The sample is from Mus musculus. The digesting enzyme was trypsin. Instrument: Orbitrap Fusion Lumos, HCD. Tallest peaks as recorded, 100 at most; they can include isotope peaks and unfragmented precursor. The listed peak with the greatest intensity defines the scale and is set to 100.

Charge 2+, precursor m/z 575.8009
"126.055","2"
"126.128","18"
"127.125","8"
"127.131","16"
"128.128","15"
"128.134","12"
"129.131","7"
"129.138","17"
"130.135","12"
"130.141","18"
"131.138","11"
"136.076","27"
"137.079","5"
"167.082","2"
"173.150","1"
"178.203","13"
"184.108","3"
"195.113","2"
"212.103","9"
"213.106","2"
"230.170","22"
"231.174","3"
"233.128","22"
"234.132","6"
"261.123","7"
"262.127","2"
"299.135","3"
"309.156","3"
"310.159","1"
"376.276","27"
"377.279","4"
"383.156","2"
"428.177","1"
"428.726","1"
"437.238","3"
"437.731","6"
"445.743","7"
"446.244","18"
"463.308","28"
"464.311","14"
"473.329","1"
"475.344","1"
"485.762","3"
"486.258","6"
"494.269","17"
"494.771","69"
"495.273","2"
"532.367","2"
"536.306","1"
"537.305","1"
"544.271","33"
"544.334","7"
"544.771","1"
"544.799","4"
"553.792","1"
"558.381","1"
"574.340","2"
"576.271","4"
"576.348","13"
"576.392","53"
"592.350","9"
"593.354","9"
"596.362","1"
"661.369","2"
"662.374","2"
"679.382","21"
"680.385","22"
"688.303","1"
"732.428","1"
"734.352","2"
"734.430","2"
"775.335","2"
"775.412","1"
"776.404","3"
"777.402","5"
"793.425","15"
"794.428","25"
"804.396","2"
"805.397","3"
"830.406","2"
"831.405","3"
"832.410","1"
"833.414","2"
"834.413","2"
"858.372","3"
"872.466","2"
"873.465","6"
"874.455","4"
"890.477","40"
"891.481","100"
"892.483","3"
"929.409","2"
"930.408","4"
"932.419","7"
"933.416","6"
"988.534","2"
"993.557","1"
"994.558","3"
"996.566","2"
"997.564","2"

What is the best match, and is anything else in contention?
YPPNSESK[TMT6plex], 99%

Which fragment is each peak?
890.477 y(6), 463.308 y(2), 376.276 y(1), 136.076 imm Y, 230.170 intact tag, 233.128 a(2), 679.382 y(4), 126.128 tag reporter, 130.141 tag reporter, 129.138 tag reporter, 494.269 y(7)++, 127.131 tag reporter, 793.425 y(5), 128.128 tag reporter, 464.311 y(2) iso1, 130.135 tag reporter, 128.134 tag reporter, 131.138 tag reporter, 592.350 y(3), 127.125 tag reporter, 129.131 tag reporter, 445.743 y(6)++, 261.123 b(2), 234.132 a(2) iso1, 137.079 imm Y iso1, 377.279 y(1) iso1, 776.404 y(5)-NH3, 231.174 intact tag iso1, 299.135 int. PNS, 309.156 int. PPN, 661.369 y(4)-H2O, 262.127 b(2) iso1, 662.374 y(4)-H2O iso1, 872.466 y(6)-H2O, 574.340 y(3)-H2O, 775.412 y(5)-H2O, 428.177 int. PNSE

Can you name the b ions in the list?
b2.

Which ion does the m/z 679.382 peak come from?
m/z 679.382 corresponds to y(4), i.e. the last 4 residues (SESK), charge 1+.

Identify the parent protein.
Aldehyde dehydrogenase family 3 member A2 (Aldh3a2, P47740), residues 440 to 447 (shared; other genes: 1).

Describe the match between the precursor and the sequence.
The theoretical m/z is 575.8007, which gives an error of +0.3 ppm.